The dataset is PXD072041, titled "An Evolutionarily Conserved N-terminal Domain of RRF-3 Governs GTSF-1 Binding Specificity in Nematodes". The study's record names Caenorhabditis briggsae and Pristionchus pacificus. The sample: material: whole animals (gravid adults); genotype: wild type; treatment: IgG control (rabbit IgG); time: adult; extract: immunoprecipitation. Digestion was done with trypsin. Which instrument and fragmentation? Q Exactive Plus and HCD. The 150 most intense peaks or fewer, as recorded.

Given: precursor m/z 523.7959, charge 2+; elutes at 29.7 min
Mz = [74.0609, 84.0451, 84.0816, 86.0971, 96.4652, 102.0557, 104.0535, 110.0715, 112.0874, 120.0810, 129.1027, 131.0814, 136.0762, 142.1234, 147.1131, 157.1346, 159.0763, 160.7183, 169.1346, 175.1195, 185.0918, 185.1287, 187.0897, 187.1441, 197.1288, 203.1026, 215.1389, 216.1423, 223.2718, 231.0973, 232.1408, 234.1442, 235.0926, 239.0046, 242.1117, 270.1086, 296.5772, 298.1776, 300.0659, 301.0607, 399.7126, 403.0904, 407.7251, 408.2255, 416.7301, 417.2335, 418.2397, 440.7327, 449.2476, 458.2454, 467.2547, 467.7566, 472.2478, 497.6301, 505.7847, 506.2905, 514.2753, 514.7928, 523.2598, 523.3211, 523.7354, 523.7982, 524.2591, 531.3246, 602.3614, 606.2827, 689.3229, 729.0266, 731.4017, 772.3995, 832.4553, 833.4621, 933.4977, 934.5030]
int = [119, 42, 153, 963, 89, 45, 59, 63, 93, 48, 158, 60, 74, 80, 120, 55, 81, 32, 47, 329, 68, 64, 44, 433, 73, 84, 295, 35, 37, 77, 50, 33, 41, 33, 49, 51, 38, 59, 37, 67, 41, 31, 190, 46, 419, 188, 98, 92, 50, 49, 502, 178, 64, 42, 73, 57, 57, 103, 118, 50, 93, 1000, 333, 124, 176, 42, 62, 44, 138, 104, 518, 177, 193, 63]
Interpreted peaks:
m/z 175.1195: y1 +R
m/z 531.3246: y4 +LKD
m/z 602.3614: y5 +A
m/z 731.4017: y6 +E
m/z 832.4553: y7 +T
m/z 416.7301: y7 2+
m/z 933.4977: y8 +T
m/z 467.2547: y8 2+
m/z 215.1389: b2 +IT
m/z 407.7251: y7-H2O 2+
m/z 458.2454: y8-H2O 2+
m/z 197.1288: b2-H2O
m/z 298.1776: b3-H2O
m/z 187.1441: a2
m/z 514.7928: prec-H2O 2+
m/z 523.7982: prec 2+
m/z 157.1346: AL-CO internal
m/z 185.0918: TT-H2O internal
m/z 185.1287: AL internal
m/z 203.1026: TT internal
m/z 231.0973: TE internal
m/z 74.0609: imm. T
m/z 84.0451: imm. E-H2O
m/z 84.0816: imm. K-NH3
m/z 86.0971: imm. L/I
m/z 102.0557: imm. E
m/z 112.0874: imm. R-NH3
m/z 216.1423: b2 isotope
m/z 408.2255: y7-H2O 2+ isotope
m/z 417.2335: y7 2+ isotope
m/z 467.7566: y8 2+ isotope
m/z 833.4621: y7 isotope
m/z 934.5030: y8 isotope
Peptide candidates: {"ITTEALKDR": 0.99}
Molecular formula: C44H79N13O16
Error: +0.5 ppm
Explained intensity: 71%
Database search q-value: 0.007
From protein: Uncharacterized protein (WBGene00098273, A0A2A6CYC7)
Position in protein: 199-207
Species: Pristionchus pacificus
Observed mass: 1045.577 Da